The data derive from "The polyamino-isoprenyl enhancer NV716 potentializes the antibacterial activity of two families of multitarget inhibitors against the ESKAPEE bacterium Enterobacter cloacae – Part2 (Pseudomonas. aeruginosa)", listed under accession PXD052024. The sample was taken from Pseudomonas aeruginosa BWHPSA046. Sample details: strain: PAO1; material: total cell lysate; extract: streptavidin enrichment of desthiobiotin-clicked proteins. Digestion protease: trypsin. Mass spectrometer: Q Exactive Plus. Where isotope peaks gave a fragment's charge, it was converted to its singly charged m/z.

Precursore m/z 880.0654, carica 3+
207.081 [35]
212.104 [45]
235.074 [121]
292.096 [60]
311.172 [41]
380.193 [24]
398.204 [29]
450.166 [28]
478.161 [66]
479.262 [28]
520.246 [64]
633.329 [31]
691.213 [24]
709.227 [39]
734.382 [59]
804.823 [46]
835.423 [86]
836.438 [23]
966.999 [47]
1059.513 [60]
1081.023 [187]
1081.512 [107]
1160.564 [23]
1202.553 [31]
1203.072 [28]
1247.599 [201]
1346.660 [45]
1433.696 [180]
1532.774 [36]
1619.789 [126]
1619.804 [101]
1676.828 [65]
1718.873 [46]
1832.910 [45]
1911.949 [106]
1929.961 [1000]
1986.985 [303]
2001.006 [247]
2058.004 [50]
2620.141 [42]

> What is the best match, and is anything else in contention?
M(+15.99)SGE(+57.02)C(+57.02)APNVSVSVSTSHTTISGGGSR
Match probability: 85%

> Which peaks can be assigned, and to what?
mz,ion
520.246,y_6
633.329,y_7
734.382,y_8
835.423,y_9
1059.513,y_11
1160.564,y_12
1247.599,y_13
1346.660,y_14
1433.696,y_15
1532.774,y_16
1619.804,y_17
1718.873,y_18
1832.910,y_19
1929.961,y_20
2001.006,y_21
1081.023,y_22 2+
1202.553,y_24 2+
235.074,b_2
292.096,b_3
478.161,b_4
709.227,b_6
1911.949,y_20-H2O
691.213,b_6-H2O
207.081,a_2
450.166,a_4
212.104,int(PN)
311.172,int(PNV)
398.204,int(PNVS)